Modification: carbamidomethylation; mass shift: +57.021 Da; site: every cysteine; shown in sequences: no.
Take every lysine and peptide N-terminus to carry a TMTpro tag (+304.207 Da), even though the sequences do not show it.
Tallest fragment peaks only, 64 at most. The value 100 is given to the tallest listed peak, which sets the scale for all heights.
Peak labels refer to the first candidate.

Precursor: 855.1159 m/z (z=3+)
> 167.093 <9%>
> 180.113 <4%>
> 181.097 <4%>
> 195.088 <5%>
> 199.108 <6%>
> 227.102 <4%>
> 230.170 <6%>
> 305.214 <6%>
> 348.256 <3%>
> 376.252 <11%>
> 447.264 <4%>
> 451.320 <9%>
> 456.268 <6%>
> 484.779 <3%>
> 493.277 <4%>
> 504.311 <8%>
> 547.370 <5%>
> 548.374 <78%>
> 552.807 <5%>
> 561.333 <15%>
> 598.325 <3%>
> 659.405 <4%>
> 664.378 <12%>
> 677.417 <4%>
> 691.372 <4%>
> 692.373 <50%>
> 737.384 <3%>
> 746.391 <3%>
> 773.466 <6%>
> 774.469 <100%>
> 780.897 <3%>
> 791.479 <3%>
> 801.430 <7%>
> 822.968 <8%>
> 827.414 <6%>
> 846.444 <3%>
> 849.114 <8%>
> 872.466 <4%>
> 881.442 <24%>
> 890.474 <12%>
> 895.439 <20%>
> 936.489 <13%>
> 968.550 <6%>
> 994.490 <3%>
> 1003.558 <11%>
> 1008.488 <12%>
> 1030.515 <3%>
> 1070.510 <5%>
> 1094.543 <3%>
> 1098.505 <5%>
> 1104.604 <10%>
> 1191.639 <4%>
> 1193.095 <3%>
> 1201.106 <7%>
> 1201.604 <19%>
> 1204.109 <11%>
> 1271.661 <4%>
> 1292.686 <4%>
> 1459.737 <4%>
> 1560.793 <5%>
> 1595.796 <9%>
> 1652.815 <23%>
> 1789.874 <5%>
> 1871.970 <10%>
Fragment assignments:
451.320 → y1
548.374 → y2
677.417 → y3
774.469 → y4
456.268 → y5++
968.550 → y6
484.779 → y6++
1271.661 → y9
1459.737 → y11
1560.793 → y12
780.897 → y12++
1871.970 → y15
936.489 → y15++
1030.515 → y17++
1094.543 → y18++
376.252 → b1
504.311 → b2
561.333 → b3
692.373 → b4
890.474 → b6
1003.558 → b7
1104.604 → b8
1191.639 → b9
1292.686 → b10
1595.796 → b13
1652.815 → b14
1789.874 → b15
895.439 → b15++
1008.488 → b17++
659.405 → y3-H2O
447.264 → y5-H2O++
872.466 → b6-H2O
348.256 → a1
664.378 → a4
849.114 → prec-H2O+++
167.093 → int. GH-CO
181.097 → int. PT-H2O
195.088 → int. GH
199.108 → int. PT
227.102 → int. PE
305.214 → tag ion
Peptide matches:
- AQGMPTLTSTSSEGHPEPK [99%]
Mods: only the fixed ones; Chemical formula: C97[13C]14H181N25[15N]4O37S; Matched intensity: 77%; Bonds covered: 15 of 18; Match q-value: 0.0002; Neutral mass: 2562.326 Da; Residues the ladder does not order: P5-T6, S11-E13

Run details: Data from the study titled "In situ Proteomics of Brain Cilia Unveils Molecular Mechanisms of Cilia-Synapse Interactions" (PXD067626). Sample organism: Mus musculus. Sample details: extract: streptavidin-enriched biotinylated proteins; fraction: fraction 5. Proteolysis: trypsin. Which fragmentation method? HCD.